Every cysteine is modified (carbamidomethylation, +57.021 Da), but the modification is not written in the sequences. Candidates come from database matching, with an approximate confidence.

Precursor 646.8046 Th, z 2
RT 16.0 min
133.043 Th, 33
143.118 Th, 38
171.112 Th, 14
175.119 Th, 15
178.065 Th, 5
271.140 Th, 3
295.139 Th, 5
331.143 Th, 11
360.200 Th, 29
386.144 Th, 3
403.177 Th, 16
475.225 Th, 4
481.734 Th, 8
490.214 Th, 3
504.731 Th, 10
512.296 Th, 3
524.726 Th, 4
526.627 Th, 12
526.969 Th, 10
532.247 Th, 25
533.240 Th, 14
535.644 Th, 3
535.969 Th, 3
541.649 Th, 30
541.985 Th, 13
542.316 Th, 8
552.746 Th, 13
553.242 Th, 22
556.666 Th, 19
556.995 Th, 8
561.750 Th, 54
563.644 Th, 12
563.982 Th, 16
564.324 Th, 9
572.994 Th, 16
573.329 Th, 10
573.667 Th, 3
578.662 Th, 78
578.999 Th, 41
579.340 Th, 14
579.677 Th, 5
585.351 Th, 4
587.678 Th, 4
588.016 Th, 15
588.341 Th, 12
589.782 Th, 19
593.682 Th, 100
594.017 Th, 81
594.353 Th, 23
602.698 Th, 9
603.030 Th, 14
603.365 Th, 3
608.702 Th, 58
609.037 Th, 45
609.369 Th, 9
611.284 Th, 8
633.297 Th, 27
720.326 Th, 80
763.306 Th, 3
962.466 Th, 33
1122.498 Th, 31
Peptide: AVCK[GG]STGDGQR
Posterior probability: 0.99
Theoretical neutral mass: 1291.5939 Da
Precursor error: +0.6 ppm
Bonds covered: 9 of 10
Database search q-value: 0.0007
Protein: Stabilin-1 (Stab1, Q8R4Y4)
Residues: 1556-1566
Measured neutral mass: 1291.595 Da
Order not shown by the fragments: G9-Q10
Peak identities:
Imm-C(cam): 133.043
a2: 143.118
b2: 171.112
y1: 175.119
b3: 331.143
y3: 360.200
y4: 475.225
y8²⁺: 481.734
y5: 532.247
y9-H2O²⁺: 552.746
y9-NH3²⁺: 553.242
y9²⁺: 561.750
y10²⁺: 611.284
y6: 633.297
y7: 720.326
y8: 962.466
y9: 1122.498

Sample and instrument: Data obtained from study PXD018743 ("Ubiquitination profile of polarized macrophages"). The sample under study is from Mus musculus. Sample conditions: material: macrophages; treatment: lipopolysaccharide; extract: K-ε-GG ubiquitin remnant peptide enrichment. Digestion: trypsin. Acquisition: HCD on Q Exactive.